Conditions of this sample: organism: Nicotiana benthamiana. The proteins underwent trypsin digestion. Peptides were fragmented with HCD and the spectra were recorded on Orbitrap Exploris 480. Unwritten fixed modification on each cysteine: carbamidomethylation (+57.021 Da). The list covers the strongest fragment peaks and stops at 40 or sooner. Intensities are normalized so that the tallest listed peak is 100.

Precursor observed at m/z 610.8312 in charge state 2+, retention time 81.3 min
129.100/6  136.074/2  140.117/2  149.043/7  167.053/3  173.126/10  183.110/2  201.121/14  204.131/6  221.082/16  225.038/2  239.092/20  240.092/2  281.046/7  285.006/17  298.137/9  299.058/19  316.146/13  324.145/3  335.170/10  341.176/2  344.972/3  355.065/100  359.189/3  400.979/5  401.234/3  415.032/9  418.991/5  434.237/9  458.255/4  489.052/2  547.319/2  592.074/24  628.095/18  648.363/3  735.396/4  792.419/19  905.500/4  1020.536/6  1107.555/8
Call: ISDIGSTIVMGK (0.99)
Mods: none
Theoretical neutral mass: 1219.6482 Da
Explained intensity: 31%
Neutral mass: 1219.648 Da
Order taken from the database: G11-K12
Interpreted peaks: 204.131 is y2, 335.170 is y3, 434.237 is y4, 547.319 is y5, 648.363 is y6, 735.396 is y7, 792.419 is y8, 905.500 is y9, 1107.555 is y11, 201.121 is b2, 316.146 is b3, 129.100 is y1-H2O, 183.110 is b2-H2O, 298.137 is b3-H2O, 173.126 is a2, 359.189 is internal IGST, 401.234 is internal STIV